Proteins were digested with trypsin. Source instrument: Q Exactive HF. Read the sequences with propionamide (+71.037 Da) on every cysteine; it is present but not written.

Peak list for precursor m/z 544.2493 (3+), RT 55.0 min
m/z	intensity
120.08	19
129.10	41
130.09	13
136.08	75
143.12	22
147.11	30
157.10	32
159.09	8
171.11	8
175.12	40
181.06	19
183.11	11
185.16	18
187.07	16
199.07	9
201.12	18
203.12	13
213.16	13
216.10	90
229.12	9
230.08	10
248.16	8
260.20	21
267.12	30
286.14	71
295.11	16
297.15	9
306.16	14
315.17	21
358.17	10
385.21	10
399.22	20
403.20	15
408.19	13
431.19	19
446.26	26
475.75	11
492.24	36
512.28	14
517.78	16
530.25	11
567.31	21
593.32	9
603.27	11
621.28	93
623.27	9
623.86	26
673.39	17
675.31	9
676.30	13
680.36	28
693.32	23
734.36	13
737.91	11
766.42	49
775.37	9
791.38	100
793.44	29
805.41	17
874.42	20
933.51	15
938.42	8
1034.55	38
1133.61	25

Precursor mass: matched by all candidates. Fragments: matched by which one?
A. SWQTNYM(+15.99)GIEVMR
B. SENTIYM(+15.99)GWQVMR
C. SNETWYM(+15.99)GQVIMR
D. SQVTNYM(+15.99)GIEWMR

Answer: D

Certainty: 99%
Annotated peaks: 791.38 = y(6), 621.28 = y(4), 216.10 = b(2), 136.08 = immonium Y, 175.12 = y(1), 492.24 = y(3), 693.32 = b(6), 315.17 = b(3), 874.42 = y(7)-64, 306.16 = y(2), 734.36 = y(5), 530.25 = b(5), 603.27 = y(4)-18, 297.15 = b(3)-18, 199.07 = b(2)-17, 675.31 = b(6)-18, 938.42 = y(7), 159.09 = immonium W
Apparently also in the isolation window: M(+15.99)FLSFPTTK (2+, m/z 544.28): 147.11 = y(1), 248.16 = y(2), 295.11 = b(2), 408.19 = b(3), 446.26 = y(4), 593.32 = y(5), 680.36 = y(6), 793.44 = y(7)